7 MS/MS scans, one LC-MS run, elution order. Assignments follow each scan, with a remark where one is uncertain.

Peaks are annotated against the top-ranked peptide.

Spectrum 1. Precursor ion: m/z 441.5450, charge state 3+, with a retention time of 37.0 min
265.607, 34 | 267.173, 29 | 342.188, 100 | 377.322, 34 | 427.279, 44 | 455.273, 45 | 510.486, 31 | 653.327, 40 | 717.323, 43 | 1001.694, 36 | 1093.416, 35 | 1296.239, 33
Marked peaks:
ion	m/z
b3	342.188
b4	455.273
y6-CH4SO	717.323
a4	427.279
Rank 1: RGQISPEM(ox)M(ox)NK
Reliability: tentative, 60%
Observed mass: 1321.613 Da

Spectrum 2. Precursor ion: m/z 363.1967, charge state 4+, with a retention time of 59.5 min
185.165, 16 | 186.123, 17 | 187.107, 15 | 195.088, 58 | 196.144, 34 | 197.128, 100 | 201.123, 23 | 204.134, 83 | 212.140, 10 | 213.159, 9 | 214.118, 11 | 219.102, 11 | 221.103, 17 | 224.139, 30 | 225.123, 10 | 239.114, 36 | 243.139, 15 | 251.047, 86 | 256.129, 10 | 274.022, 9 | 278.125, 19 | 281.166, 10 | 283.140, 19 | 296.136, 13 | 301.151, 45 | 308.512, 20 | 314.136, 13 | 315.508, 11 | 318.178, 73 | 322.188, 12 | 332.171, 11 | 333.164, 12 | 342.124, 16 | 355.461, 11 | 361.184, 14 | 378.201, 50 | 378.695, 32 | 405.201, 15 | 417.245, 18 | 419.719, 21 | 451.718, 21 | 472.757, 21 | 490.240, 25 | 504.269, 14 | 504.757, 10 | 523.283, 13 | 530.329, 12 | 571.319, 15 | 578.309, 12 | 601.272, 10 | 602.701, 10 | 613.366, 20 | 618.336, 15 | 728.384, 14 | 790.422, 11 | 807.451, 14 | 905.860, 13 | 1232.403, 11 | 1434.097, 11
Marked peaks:
ion	m/z
y2	204.134
y3	318.178
y4	417.245
y5	530.329
y9 2+	504.757
b10 3+	378.201
y2-H2O	186.123
y2-NH3	187.107
y3-NH3	301.151
y6-CH4SO	613.366
y8-CH4SO	807.451
y9-CH4SO 2+	472.757
b2-H2O	224.139
b2-NH3	225.123
b6-H2O	618.336
b7-NH3 2+	378.695
b8-H2O 2+	451.718
int THG-H2O	278.125
int THG	296.136
int GHM(ox)	342.124
Rank 1: QLVTHGHM(ox)LVNGK
Reliability: fairly confident, 90%
Matched intensity: 41%; Observed mass: 1448.758 Da; Order not shown by the fragments: Q1-T4, H5-M8, G12-K13

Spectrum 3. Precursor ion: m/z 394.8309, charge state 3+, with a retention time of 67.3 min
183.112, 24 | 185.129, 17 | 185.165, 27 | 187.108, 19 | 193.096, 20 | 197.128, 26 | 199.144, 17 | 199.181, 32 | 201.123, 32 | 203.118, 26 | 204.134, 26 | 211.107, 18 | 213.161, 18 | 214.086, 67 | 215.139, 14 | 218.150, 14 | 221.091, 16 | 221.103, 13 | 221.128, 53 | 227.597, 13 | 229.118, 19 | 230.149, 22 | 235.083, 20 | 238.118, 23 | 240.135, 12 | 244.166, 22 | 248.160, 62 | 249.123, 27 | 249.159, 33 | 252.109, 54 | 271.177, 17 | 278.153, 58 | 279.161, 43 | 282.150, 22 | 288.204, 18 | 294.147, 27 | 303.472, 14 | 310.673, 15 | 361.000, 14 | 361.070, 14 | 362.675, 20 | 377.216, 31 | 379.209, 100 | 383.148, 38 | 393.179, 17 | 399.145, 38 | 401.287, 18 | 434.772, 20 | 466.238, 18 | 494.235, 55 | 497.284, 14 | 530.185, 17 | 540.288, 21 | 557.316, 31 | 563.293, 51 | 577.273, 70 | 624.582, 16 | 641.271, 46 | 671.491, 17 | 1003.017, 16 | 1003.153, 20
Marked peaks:
ion	m/z
y2	278.153
y3	393.179
b2	252.109
b3	399.145
b4	530.185
b2-NH3	235.083
Rank 1: NHM(ox)MM(ox)IDMK
Reliability: tentative, 50%
Also possible: NHMM(ox)M(ox)IDMK, doubtful, 35%
The doubt is over which residue is modified.
Observed mass: 1181.471 Da

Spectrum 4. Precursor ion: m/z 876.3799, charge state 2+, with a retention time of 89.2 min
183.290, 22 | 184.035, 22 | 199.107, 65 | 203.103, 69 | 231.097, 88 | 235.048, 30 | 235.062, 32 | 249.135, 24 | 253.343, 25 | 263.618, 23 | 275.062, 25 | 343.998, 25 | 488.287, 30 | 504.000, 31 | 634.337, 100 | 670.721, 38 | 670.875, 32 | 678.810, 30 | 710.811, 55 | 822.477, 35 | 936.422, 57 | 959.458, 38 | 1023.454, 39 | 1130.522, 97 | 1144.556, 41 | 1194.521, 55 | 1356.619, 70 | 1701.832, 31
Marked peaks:
ion	m/z
y4	488.287
y7	936.422
y8	1023.454
y10	1194.521
y12 2+	710.811
b2	231.097
y8-CH4SO	959.458
y10-CH4SO	1130.522
y12-CH4SO	1356.619
y12-CH4SO 2+	678.810
a2	203.103
Rank 1: TETPEGNSWDM(ox)AIER
Reliability: fairly confident, 90%
Matched intensity: 51%; Observed mass: 1750.745 Da; Order not shown by the fragments: T1-E2, P4-E5, G6-N7, W9-M11, A12-R15

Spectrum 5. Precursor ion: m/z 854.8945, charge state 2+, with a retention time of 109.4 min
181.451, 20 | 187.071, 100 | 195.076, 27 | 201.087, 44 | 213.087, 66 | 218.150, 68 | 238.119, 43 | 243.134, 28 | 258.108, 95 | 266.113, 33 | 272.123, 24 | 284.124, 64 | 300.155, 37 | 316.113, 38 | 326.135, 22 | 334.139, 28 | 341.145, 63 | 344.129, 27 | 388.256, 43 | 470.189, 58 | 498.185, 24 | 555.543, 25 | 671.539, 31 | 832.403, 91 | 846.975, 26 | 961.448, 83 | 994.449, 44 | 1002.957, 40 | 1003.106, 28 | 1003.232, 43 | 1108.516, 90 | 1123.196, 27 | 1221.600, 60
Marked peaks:
ion	m/z
y2	218.150
y4	388.256
y8	832.403
y9	961.448
y10	1108.516
y11	1221.600
b2-H2O	213.087
b3-H2O	284.124
b4-H2O	341.145
b5-H2O	470.189
int GE	187.071
int EA	201.087
int EL	243.134
int AGE	258.108
int GEL	300.155
int EGE	316.113
int FEG	334.139
Rank 1: ETAGELFEGEEEAVAK
Reliability: fairly confident, 90%
Matched intensity: 69%; Observed mass: 1707.774 Da; Order not shown by the fragments: E1-E5, G9-E12, A13-V14, A15-K16

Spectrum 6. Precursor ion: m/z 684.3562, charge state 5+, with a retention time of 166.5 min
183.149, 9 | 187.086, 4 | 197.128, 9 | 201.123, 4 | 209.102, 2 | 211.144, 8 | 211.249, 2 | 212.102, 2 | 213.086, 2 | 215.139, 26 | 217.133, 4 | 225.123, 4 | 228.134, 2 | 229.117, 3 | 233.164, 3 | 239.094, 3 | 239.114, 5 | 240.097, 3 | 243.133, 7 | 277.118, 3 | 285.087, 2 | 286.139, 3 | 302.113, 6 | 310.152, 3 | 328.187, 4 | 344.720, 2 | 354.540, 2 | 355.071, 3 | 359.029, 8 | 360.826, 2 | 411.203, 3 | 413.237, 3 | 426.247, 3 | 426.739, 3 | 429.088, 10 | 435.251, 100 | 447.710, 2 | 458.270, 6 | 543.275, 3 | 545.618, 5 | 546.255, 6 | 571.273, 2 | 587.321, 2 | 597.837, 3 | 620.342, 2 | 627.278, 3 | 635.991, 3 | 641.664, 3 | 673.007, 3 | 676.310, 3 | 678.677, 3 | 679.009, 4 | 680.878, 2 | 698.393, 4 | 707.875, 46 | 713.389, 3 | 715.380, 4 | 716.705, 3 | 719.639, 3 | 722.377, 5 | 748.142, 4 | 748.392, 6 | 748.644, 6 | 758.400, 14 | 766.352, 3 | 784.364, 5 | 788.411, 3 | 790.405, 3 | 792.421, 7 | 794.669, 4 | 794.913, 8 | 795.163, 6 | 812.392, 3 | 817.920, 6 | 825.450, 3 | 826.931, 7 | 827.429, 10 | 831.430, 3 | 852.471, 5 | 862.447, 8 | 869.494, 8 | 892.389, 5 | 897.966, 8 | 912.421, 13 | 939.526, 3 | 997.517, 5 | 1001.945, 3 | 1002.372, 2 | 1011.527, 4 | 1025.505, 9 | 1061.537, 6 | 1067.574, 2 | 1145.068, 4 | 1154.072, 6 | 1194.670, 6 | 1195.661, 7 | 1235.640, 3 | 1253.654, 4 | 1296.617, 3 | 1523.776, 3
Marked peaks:
ion	m/z
y4	458.270
y8	869.494
y8 2+	435.251
y13 2+	707.875
y14 2+	758.400
y15 2+	826.931
y16 2+	862.447
y17 2+	897.966
y18 3+	641.664
y20 3+	722.377
y22 3+	792.421
b2	243.133
b10	1253.654
b12 2+	748.392
y8-NH3	852.471
y8-H2O 2+	426.247
y8-NH3 2+	426.739
y15-H2O 2+	817.920
b2-H2O	225.123
b3-H2O	411.203
b7-H2O	912.421
b8-H2O	1025.505
b10-H2O	1235.640
a2	215.139
int IP-CO	183.149
int PV	197.128
int AH	209.102
int IP	211.144
int DP	213.086
int HT	239.114
int TPS	286.139
int WD	302.113
int AHT	310.152
int PSFVD	546.255
y15 2+ isotope	827.429
Rank 1: ELWDETRIPLLEQAAHTPSFVDPTGRPVSR
Reliability: fairly confident, 90%
Matched intensity: 61%; Observed mass: 3416.745 Da; Order not shown by the fragments: E1-L2, W3-I8, P9-L10, L11-E12, P18-D22, P23-R26, P27-R30

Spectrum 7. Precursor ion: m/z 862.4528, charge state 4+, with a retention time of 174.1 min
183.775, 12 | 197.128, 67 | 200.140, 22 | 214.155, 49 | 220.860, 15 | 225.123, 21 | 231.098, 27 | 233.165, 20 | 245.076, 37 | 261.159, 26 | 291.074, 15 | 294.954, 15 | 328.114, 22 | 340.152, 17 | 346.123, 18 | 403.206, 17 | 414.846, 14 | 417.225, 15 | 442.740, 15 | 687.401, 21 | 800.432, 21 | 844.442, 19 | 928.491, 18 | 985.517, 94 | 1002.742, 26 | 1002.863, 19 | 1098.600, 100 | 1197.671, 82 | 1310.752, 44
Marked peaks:
ion	m/z
y3	403.206
y7	800.432
y8	928.491
y9	985.517
y10	1098.600
y11	1197.671
y12	1310.752
b2-NH3	225.123
b3-NH3	340.152
a2	214.155
int ET	231.098
int DE	245.076
int DET-H2O	328.114
int DET	346.123
Rank 1: QLDETEVQTLADKVGVDASHLVLGQNGILNNR
Reliability: tentative, 60%
Observed mass: 3445.782 Da

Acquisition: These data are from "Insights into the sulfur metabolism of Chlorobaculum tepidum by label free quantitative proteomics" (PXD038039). In terms of species, the sample is from Chlorobaculum tepidum TLS. Sample details: material: whole cell lysate; time: 40 hours post incubation. Digest: trypsin. Fragmentation type: HCD.